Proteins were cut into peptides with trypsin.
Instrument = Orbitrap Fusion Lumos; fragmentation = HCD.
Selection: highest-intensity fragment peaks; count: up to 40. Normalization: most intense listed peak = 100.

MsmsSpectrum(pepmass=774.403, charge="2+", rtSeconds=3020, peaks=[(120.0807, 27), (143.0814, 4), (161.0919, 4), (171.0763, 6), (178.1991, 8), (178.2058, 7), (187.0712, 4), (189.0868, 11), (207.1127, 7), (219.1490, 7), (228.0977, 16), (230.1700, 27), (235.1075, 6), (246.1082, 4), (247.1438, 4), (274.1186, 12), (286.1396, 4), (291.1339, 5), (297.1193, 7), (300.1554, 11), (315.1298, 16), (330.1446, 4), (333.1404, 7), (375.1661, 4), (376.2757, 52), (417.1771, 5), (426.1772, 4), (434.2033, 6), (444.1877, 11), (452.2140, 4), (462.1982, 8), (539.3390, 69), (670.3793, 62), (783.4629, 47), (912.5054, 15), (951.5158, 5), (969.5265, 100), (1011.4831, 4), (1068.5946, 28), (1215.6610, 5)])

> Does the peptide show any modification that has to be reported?
Reportable modification: yes; a TMT 6/10/11-plex tag on K12.

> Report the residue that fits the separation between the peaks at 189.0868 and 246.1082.
The step is 57.0214; glycine (G) has residue mass 57.0215 and matches it.

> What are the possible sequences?
STGSFVGELMYK(+229.16)
Confidence: 99%

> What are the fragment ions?
120.0807 (immonium F), 161.0919 (a2), 171.0763 (b2-H2O), 187.0712 (int. GE), 189.0868 (b2), 207.1127 (int. SF-CO), 219.1490 (int. FV-CO), 228.0977 (b3-H2O), 230.1700 (intact tag), 235.1075 (int. SF), 246.1082 (b3), 247.1438 (int. FV), 286.1396 (int. VGE), 300.1554 (int. GEL), 315.1298 (b4-H2O), 333.1404 (b4), 376.2757 (y1), 462.1982 (b5-H2O), 539.3390 (y2), 670.3793 (y3), 783.4629 (y4), 912.5054 (y5), 951.5158 (y6-H2O), 969.5265 (y6), 1068.5946 (y7), 1215.6610 (y8)

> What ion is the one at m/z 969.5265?
The signal at m/z 969.5265 corresponds to y6, namely the last 6 residues (GELMYK), charge 1+.

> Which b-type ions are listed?
b2, b3 and b4.